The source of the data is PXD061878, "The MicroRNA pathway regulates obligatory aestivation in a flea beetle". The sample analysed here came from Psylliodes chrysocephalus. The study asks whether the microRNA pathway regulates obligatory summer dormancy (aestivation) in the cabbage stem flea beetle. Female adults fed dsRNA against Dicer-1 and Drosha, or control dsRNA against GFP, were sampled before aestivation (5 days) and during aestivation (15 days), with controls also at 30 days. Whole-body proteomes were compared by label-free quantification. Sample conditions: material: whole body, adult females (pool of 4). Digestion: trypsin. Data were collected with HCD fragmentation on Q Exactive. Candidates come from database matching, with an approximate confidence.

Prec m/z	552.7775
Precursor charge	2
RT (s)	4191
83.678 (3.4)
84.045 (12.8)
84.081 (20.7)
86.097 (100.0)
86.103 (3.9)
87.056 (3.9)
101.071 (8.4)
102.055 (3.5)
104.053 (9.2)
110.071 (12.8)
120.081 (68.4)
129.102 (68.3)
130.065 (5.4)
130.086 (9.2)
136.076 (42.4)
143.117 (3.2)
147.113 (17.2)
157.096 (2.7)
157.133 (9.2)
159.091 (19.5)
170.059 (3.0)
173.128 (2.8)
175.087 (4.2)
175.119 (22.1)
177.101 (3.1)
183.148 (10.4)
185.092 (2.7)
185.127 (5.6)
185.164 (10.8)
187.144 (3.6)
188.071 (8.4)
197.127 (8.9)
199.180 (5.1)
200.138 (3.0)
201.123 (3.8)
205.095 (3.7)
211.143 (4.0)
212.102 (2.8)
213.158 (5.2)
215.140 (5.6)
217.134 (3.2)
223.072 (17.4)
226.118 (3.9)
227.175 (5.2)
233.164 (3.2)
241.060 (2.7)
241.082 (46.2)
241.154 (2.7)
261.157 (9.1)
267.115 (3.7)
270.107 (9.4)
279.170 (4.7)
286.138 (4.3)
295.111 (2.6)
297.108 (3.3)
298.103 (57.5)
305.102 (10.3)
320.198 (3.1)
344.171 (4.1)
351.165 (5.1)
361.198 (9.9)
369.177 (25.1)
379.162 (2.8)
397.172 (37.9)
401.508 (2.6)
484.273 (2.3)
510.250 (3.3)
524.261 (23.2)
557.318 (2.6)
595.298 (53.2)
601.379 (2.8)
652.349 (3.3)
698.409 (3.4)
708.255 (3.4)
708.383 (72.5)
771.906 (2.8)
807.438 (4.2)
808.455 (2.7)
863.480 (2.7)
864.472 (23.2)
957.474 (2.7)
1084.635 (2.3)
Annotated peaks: {"y1 +R": 175.12, "y2 +W": 361.20, "y3 +Y": 524.26, "y4 +A": 595.30, "y5 +L": 708.38, "y7 +GV": 864.47, "b2 +EQ(-nh3)": 241.08, "b3 +G": 298.10, "b4 +V": 397.17, "y2-NH3": 344.17, "b2-H2O": 223.07, "b4-H2O": 379.16, "a1": 102.06, "a3": 270.11, "a4": 369.18, "int(GV-CO)": 129.10, "int(GV)": 157.10, "int(LA-CO)": 157.13, "int(LA)": 185.13, "int(VL-CO)": 185.16, "int(VL)": 213.16, "E-H2O immonium": 84.05, "L/I immonium": 86.10, "Y immonium": 136.08, "W immonium": 159.09}
Proposed peptide: EQ(-nh3)GVLAYWR
Conf.: favoured, 75%